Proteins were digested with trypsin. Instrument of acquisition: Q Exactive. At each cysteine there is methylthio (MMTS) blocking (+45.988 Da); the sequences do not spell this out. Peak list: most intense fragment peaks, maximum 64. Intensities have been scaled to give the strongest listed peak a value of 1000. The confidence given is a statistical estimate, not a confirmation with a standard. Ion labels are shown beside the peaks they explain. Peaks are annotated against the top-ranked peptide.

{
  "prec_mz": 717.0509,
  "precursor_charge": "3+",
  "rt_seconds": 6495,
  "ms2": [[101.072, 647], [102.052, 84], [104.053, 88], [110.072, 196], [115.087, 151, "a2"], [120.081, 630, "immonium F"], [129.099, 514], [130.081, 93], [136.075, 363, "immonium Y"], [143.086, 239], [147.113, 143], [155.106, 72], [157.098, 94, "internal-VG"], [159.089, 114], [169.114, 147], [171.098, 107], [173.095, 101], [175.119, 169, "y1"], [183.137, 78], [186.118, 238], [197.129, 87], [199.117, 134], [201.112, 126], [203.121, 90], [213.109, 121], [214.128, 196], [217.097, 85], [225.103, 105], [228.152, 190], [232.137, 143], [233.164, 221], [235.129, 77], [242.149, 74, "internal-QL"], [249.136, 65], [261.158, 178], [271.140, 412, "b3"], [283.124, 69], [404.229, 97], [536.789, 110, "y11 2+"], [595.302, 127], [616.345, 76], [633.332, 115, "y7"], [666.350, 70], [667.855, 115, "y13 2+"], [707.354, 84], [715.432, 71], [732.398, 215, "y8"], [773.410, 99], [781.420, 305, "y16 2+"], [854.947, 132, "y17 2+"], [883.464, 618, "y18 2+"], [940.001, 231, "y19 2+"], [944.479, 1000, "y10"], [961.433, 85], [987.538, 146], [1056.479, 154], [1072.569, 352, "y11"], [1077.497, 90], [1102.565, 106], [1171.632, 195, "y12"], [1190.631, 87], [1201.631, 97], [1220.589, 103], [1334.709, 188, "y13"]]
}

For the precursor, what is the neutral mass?
Computed: 2148.131 Da. Method: (m/z − 1.00728) × 3.

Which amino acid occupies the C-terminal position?
Arginine (R).

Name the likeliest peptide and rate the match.
AAQLGFGGIYVKPDVGGSGLSR
Confidence: secure
Other possibilities: none

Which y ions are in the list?
y1, y7, y8, y10, y11, y12, y13, y16, y17, y18 and y19.

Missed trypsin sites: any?
None.

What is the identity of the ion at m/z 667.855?
The peak at m/z 667.855 is assigned to y13 2+, which represents the last 13 residues (YVKPDVGGSGLSR), charge 2+.

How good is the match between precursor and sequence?
Computed m/z 717.0515, giving -0.9 ppm error.